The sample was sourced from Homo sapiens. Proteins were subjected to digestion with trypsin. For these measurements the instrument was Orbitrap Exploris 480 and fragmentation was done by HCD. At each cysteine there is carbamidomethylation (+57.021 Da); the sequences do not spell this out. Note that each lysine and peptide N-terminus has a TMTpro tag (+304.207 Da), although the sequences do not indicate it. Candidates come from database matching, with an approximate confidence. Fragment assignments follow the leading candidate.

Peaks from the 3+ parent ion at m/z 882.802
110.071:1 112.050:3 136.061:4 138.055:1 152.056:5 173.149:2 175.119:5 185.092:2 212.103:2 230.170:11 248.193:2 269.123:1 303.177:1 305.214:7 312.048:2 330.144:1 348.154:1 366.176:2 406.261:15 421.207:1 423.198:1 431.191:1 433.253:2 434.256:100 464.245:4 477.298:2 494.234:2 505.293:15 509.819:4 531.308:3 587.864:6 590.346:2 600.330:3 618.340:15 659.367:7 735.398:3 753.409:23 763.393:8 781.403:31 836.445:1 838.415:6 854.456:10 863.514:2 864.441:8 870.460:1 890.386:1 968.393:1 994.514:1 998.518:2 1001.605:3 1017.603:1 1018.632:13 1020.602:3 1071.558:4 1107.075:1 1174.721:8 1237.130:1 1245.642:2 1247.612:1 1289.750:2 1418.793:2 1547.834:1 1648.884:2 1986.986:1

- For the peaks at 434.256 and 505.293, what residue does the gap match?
  Gap of 71.037 observed, consistent with residue mass 71.037 for alanine (A).

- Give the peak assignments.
  y_1+ +R at 175.119 | y_2+ +Q at 303.177 | y_6+ at 1018.632 | y_6++ at 509.819 | y_8+ +GV at 1174.721 | y_8++ at 587.864 | y_9+ +D at 1289.750 | y_10+ +E at 1418.793 | y_11+ +E at 1547.834 | y_12+ +T at 1648.884 | y_16++ at 994.514 | y_18++ +PG at 1071.558 | y_19++ +A at 1107.075 | b_1+ +E at 434.256 | b_2+ +A at 505.293 | b_4+ +PG at 659.367 | b_6+ +PN at 870.460 | b_8+ +GA at 998.518 | y_6-NH3+ at 1001.605 | a_1+ at 406.261 | a_2+ at 477.298 | internal PS at 185.092 | internal PN at 212.103 | internal GPN at 269.123 | internal PGPN at 366.176 | internal PGPNG at 423.198 | internal PGPNGA at 494.234 | cleaved tag at 305.214

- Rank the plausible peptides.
  EAPGPNGATEEDGVPSKVQR (prob. 0.99)